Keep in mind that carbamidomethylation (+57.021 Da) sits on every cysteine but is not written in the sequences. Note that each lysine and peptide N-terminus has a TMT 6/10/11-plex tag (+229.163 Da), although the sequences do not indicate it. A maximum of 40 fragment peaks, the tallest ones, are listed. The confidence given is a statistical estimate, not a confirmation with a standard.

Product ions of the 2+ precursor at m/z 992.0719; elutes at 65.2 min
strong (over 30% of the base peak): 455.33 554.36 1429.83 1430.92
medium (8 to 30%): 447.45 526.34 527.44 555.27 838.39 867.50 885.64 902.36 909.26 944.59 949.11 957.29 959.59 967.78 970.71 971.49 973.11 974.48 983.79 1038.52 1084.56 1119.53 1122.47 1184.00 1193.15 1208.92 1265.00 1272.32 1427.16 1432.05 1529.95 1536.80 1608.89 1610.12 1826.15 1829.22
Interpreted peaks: nothing assigned
Possible peptides: unidentified
Neutral mass: 1982.129 Da

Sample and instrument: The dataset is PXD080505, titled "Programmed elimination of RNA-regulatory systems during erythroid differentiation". The study's record names Homo sapiens and Mus musculus. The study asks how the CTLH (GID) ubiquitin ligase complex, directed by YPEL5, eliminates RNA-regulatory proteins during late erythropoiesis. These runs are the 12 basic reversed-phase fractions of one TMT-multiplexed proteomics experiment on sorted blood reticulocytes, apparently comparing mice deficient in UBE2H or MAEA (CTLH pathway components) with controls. Sample details: material: sorted blood reticulocytes; method: TMT multiplexed, SPS-MS3 with FAIMS; fraction: BPRP fraction 09. For digestion, trypsin was used. These are CID spectra. Expect fragment mass errors of up to 0.5 m/z.